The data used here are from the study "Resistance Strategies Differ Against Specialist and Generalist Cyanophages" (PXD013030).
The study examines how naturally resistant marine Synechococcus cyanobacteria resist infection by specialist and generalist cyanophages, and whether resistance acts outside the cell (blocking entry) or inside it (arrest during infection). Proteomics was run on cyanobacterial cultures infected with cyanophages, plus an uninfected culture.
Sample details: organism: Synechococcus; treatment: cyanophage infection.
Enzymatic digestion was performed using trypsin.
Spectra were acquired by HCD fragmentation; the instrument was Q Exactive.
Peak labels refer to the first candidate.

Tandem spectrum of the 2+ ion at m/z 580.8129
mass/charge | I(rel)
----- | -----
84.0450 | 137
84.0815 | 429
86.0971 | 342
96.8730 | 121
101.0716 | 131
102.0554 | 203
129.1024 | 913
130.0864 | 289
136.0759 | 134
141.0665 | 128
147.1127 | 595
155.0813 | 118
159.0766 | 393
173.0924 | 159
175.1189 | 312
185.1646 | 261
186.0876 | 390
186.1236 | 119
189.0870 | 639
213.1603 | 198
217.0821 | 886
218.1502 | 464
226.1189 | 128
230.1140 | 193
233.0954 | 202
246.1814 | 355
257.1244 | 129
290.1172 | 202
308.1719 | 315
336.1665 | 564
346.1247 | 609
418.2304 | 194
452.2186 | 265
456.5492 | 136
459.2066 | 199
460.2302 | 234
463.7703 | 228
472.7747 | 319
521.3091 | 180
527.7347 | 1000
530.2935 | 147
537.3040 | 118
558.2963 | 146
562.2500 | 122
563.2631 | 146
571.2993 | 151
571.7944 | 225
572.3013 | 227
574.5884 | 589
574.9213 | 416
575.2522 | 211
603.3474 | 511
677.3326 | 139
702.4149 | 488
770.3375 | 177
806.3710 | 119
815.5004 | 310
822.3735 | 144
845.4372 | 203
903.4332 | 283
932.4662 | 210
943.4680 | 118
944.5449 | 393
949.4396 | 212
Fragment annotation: 129.10 [y1-H2O], 217.08 [b2], 189.09 [a2], 346.12 [b3], 147.11 [y1], 603.35 [y5], 702.41 [y6], 218.15 [y2], 84.08 [immonium K-NH3], 944.54 [y8], 86.10 [immonium L/I], 472.77 [y8^2+], 815.50 [y7], 130.09 [y1-NH3], 463.77 [y8-H2O^2+], 572.30 [prec-NH3^2+], 102.06 [immonium E], 459.21 [b4], 418.23 [y4], 84.05 [immonium E-H2O], 943.47 [b8]
Ranked matches: {"SEELVK(cam)AEAK": "strong"}
Modified residues: carbamidomethylation on K6
Calculated mass: 1159.6085 Da
Mass error: +2.4 ppm
Backbone bonds with an ion: 7 of 9
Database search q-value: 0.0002
Neutral mass: 1159.611 Da
Order not shown by the fragments: S1-E2, A7-E8